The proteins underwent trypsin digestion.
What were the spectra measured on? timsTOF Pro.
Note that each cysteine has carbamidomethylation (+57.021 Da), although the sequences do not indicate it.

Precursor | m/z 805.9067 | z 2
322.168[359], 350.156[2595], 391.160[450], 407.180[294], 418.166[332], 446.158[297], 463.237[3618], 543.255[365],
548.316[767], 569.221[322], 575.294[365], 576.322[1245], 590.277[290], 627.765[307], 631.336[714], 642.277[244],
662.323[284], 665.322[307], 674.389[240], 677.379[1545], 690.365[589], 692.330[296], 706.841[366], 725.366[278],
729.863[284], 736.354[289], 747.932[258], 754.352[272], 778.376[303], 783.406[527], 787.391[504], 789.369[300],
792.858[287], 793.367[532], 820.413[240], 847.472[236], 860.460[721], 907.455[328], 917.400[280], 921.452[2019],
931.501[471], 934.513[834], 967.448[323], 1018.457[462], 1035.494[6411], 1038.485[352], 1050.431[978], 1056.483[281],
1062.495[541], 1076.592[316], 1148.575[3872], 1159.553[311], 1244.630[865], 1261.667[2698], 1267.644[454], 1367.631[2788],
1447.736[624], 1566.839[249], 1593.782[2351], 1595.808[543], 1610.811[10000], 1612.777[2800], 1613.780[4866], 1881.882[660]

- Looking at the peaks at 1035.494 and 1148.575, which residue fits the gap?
  The step is 113.081; leucine or isoleucine (L/I) has residue mass 113.084 and matches it.

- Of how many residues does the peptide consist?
  Length: 13 residues.

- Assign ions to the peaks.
  677.379 y(6)
921.452 y(8)
1035.494 y(9)
1148.575 y(10)
1261.667 y(11)
631.336 y(11)²⁺
1447.736 y(12)
350.156 b(2)
463.237 b(3)
576.322 b(4)
690.365 b(5)
1062.495 b(9)
1018.457 y(9)-NH3
1244.630 y(11)-NH3
787.391 b(6)-H2O
917.400 b(7)-NH3
1610.811 precursor

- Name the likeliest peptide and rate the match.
  1) YWLINDEGAFVQR (near certain, 99%)

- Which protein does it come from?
  Beta-galactosidase (AM587_10015979, A0A0W8AXP5), residues 2252 to 2264 (other genes whose proteins hold it: 4).